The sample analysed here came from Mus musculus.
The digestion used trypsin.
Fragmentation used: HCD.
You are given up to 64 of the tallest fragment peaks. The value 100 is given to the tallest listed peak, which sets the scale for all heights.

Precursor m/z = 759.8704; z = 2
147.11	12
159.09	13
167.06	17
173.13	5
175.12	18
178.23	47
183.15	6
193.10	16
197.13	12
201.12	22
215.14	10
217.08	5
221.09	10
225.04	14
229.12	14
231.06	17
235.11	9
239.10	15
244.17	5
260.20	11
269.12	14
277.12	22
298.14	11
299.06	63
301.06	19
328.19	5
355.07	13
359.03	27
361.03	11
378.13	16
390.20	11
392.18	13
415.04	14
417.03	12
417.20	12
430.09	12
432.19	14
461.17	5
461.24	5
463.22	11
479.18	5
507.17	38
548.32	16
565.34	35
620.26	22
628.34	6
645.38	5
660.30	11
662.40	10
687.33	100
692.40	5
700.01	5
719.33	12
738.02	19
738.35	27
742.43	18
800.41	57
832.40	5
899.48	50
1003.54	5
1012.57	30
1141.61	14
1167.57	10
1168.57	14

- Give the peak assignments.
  [(147.11, "y1"), (231.06, "b2"), (378.13, "b3"), (390.20, "internal-FEI"), (461.24, "y4"), (479.18, "a4"), (507.17, "b4"), (620.26, "b5"), (687.33, "y6"), (719.33, "b6"), (800.41, "y7"), (832.40, "b7"), (899.48, "y8"), (1012.57, "y9"), (1141.61, "y10")]

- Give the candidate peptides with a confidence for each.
  N(+0.98)DFEIVLPENAEK (confident)

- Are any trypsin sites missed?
  There are none.